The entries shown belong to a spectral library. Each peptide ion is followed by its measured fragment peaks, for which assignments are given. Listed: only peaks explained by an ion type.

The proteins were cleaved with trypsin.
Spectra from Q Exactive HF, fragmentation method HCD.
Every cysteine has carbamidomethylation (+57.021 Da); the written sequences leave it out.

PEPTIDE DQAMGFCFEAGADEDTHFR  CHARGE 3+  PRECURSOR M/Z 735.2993
101.071 6 imm. Q
102.055 7 imm. E
104.053 5 imm. M
110.072 8 imm. H
120.081 42 imm. F
129.066 8 int(AG)
133.043 21 imm. C(cam)
175.090 6 int(AM-CO)
175.118 15 y1
203.084 5 int(AM)
216.098 7 a2
226.082 11 b2-H2O
227.066 20 b2-NH3
244.092 100 b2
260.106 6 int(AMG)
277.118 5 int(FE)
280.113 16 int(FC-CO)
298.102 9 b3-NH3
308.106 15 int(FC)
315.129 54 b3
322.186 11 y2
336.136 5 int(MGF)
365.125 12 int(GFC)
437.148 11 int(CFE)
459.246 7 y3
560.295 24 y4
804.363 16 y6
919.390 19 y7
990.427 9 y8
1047.446 40 y9
1118.485 34 y10
1247.528 18 y11
1394.598 11 y12
Match confidence: 99%

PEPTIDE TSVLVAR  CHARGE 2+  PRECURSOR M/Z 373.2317
112.087 31 imm. R-NH3
158.093 36 y1-NH3
159.113 14 int(SV-CO)
161.092 44 a2
171.076 14 b2-H2O
175.119 56 y1
185.165 18 int(VL-CO)
187.107 7 int(SV)
189.087 27 b2
213.160 16 int(VL)
229.130 17 y2-NH3
246.156 15 y2
270.146 16 b3-H2O
328.198 8 y3-NH3
345.224 48 y3
458.309 100 y4
557.377 63 y5
644.409 25 y6
Match confidence: 99%